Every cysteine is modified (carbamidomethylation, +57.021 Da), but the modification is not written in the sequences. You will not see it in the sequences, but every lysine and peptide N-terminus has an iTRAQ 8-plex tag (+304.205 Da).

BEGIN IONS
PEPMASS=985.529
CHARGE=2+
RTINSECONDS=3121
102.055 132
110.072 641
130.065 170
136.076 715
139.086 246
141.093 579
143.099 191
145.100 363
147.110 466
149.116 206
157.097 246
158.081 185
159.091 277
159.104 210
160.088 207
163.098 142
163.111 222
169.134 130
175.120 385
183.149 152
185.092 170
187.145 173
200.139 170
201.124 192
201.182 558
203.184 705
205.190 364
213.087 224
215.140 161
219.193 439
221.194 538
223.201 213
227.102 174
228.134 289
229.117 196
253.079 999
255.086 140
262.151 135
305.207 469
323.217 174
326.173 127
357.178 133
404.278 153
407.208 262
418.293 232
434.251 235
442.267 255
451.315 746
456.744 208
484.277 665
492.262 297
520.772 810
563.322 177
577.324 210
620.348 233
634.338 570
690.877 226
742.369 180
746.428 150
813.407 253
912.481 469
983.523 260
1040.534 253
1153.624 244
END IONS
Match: HGQDAVAGINLETIDI, probability 99%
Intensity explained: 26%; Organism: Penaeus vannamei; Specificity: one end was not made by the enzyme; Order not fixed by the main ion series: G2-D4, E12-I16
Assignments: 520.772 = b8²⁺; 110.072 = H immonium; 634.338 = b10²⁺; 912.481 = b6; 228.134 = internal-VAG; 983.523 = b7; 442.267 = b1; 813.407 = b5; 1040.534 = b8; 1153.624 = b9; 690.877 = b11²⁺; 577.324 = b9²⁺; 229.117 = y2-H2O; 742.369 = b4; 357.178 = internal-NLE; 102.055 = E immonium

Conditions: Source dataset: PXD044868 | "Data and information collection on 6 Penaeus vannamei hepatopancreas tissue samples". Sampled organism(s): Penaeus vannamei. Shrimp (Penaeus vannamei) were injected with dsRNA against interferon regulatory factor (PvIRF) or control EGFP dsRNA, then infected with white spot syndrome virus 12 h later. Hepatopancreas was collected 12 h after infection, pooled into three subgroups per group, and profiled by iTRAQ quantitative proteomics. The sample: material: hepatopancreas; treatment: white spot syndrome virus infection; time: 12 h post infection. The protease here was trypsin. Acquired on Q Exactive HF.